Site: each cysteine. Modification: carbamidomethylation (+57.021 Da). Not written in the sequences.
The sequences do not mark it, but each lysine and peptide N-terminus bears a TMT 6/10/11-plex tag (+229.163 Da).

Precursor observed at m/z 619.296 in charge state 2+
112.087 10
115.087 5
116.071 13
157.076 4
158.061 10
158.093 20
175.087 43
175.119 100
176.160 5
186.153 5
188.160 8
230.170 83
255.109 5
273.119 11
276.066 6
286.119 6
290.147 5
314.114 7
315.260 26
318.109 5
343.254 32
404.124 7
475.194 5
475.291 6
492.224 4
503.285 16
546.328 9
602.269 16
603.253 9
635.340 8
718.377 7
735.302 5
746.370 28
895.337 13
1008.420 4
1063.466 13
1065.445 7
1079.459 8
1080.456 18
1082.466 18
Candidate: ICDQW[+15.9949]DR
Est. probability: 90%
Modifications: oxidation on W5
Molecular formula: C49[13C]4H81N14[15N]O17S
Share of listed intensity explained: 70%
Bond coverage: 5 of 6
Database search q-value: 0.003
Observed mass: 1236.577 Da
Ions assigned:
mz,ion
112.087,imm(R-NH3)
158.093,y1-NH3
175.119,y1
230.170,cleaved tag
273.119,y2-NH3
276.066,int. CD
290.147,y2
315.260,a1
318.109,int. W[+15.9949]D
343.254,b1
404.124,int. CDQ
475.194,y3-NH3
475.291,a2
492.224,y3
503.285,b2
602.269,y4-H2O
603.253,y4-NH3
718.377,a4
735.302,y5
746.370,b4
895.337,y6
1063.466,b6

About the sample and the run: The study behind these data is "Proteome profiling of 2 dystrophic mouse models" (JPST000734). Origin (species): Mus musculus. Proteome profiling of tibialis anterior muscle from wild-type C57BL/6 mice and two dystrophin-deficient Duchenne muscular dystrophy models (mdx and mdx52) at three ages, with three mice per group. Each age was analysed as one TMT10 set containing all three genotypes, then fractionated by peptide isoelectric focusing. Experimental condition: strain: C57BL/6 background; material: tibialis anterior muscle; health: mixed: healthy and Duchenne muscular dystrophy models; time: 16 weeks of age; multiplexed genotypes: wild type, mdx, mdx52 (3 mice each); fraction: IEF fraction 29. The peptides result from digestion with trypsin. Instrument: Q Exactive (fragmentation by HCD).